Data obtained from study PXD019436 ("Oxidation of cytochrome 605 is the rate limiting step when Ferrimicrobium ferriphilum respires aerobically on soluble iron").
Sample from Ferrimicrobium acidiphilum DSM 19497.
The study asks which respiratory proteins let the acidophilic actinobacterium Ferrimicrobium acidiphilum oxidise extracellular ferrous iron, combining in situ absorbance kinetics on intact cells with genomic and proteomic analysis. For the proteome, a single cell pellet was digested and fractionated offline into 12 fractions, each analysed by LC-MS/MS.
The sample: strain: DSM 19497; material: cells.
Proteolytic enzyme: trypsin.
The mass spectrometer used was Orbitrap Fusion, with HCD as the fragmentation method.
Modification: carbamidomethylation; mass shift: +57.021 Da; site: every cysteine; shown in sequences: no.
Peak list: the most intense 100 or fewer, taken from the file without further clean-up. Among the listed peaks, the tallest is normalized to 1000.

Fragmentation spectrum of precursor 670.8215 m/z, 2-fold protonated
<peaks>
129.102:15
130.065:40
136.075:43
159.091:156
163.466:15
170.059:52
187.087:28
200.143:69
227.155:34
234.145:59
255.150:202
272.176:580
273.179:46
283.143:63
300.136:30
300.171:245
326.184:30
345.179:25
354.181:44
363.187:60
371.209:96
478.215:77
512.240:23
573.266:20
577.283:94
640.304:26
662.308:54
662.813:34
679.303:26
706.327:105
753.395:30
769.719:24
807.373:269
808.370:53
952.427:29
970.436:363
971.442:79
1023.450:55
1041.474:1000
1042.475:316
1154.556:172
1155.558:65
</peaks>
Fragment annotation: y2 = 234.145, y3 = 363.187, y4 = 478.215, y5 = 577.283, y6 = 706.327, y7 = 807.373, y8 = 970.436, y9 = 1041.474, y10 = 1154.556, b2 = 300.171, b3 = 371.209, y1-H2O = 129.102, y3-H2O = 345.179, y8-H2O = 952.427, y9-H2O 2+ = 512.240, a2 = 272.176, p-NH3 2+ = 662.308, imm(Y) = 136.075, imm(W) = 159.091, a2 isotope = 273.179, p-NH3 2+ isotope = 662.813, y7 isotope = 808.370, y8 isotope = 971.442, y9 isotope = 1042.475, y10 isotope = 1155.558
Plausible peptides:
1) WLAYTEVDESK, 99%
Modified residues: none
Molecular formula: C61H89N13O21
Monoisotopic mass: 1339.6296 Da
Explained intensity: 84%
Cleavages seen: 9 of 10
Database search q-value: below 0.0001
Source protein: Prolyl tripeptidyl peptidase (ptpA2, A0A0D8FVB9)
Protein positions: 191-201
Organism: Ferrimicrobium acidiphilum
Observed mass: 1339.628 Da
Order not shown by the fragments: S10-K11